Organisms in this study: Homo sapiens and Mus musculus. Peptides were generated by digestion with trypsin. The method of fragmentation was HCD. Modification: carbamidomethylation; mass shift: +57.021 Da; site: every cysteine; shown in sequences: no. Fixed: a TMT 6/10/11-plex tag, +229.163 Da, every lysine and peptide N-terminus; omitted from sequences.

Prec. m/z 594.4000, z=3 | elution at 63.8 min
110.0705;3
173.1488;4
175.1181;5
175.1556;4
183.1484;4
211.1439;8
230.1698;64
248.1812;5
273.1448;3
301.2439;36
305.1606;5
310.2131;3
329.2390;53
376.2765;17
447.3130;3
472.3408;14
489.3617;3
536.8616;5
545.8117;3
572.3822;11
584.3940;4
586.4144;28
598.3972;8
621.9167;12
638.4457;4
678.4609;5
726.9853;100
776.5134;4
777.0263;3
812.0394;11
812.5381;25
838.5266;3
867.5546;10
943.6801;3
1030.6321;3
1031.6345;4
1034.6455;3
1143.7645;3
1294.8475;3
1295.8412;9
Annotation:
* 376.2765 = y1 +K
* 489.3617 = y2 +L
* 586.4144 = y3 +P
* 943.6801 = y4 +K
* 472.3408 = y4++
* 536.8616 = y5++ +E
* 1143.7645 = y6 +A
* 572.3822 = y6++
* 621.9167 = y7++ +V
* 678.4609 = y8++ +L
* 726.9853 = y9++ +P
* 329.2390 = b1 +V
* 638.4457 = b4 +PLV
* 838.5266 = b6 +AE
* 598.3972 = b7++ +K
* 301.2439 = a1
* 183.1484 = internal-PL-CO
* 211.1439 = internal-PL
* 310.2131 = internal-PLV
* 867.5546 = internal-PLVAEK
* 230.1698 = cleaved tag
Peptide matches:
1) VPLVAEKPLK	very high
Modifications: only the fixed ones; Elemental formula: C76[13C]12H152N15[15N]3O19; Calculated mass: 1780.1795 Da; Error: -0.7 ppm; Bond coverage: 9 of 9; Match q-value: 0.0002; Observed mass: 1780.178 Da; Stretches of unproven order: none